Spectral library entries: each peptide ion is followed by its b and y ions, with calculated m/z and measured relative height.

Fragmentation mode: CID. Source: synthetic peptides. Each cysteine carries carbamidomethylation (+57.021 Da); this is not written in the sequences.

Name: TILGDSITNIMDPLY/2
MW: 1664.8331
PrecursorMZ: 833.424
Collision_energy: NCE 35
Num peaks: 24
295.165 5 y_2
328.223 6 b_3
385.245 9 b_4
392.218 40 y_3
500.271 9 b_5
507.245 49 y_4
587.304 13 b_6
638.285 43 y_5
700.388 40 b_7
751.370 79 y_6
801.435 27 b_8
865.412 15 y_7
915.478 19 b_9
966.460 38 y_8
1028.562 54 b_10
1079.544 7 y_9
1159.603 56 b_11
1166.576 9 y_10
1274.630 100 b_12
1281.603 13 y_11
1338.625 15 y_12
1371.682 5 b_13
1451.709 2 y_13
1484.766 9 b_14

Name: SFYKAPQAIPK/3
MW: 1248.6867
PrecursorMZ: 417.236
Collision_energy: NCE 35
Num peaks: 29
147.113 1 y_1
179.128 1 y_3^2
235.108 10 b_2
244.166 1 y_2
263.637 1 b_4^2
278.676 1 y_5^2
299.155 1 b_5^2
327.203 1 y_6^2
347.682 1 b_6^2
357.250 1 y_3
362.721 1 y_7^2
398.171 1 b_3
426.769 2 y_8^2
428.287 2 y_4
447.229 1 b_8^2
503.771 1 b_9^2
508.300 100 y_9^2
526.266 1 b_4
552.298 1 b_10^2
556.345 1 y_5
581.835 2 y_10^2
597.303 1 b_5
653.398 1 y_6
694.356 1 b_6
724.435 2 y_7
822.414 1 b_7
852.530 1 y_8
893.452 1 b_8
1006.536 1 b_9

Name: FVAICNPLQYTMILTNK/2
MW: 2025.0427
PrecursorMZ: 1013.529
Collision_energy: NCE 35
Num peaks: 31
318.181 4 b_3
362.203 4 y_3
431.265 2 b_4
475.287 20 y_4
588.372 9 y_5
591.296 4 b_5
661.363 3 y_11^2
705.339 13 b_6
719.412 9 y_6
802.392 2 b_7
820.460 15 y_7
854.942 27 y_14^2
890.460 31 y_15^2
915.476 4 b_8
939.994 2 y_16^2
983.523 33 y_8
1043.534 6 b_9
1111.582 11 y_9
1206.598 4 b_10
1224.666 3 y_10
1307.645 1 b_11
1321.718 100 y_11
1435.761 25 y_12
1438.686 5 b_12
1551.770 7 b_13
1595.792 21 y_13
1664.854 5 b_14
1708.876 2 y_14
1765.902 2 b_15
1779.913 1 y_15
1879.944 1 b_16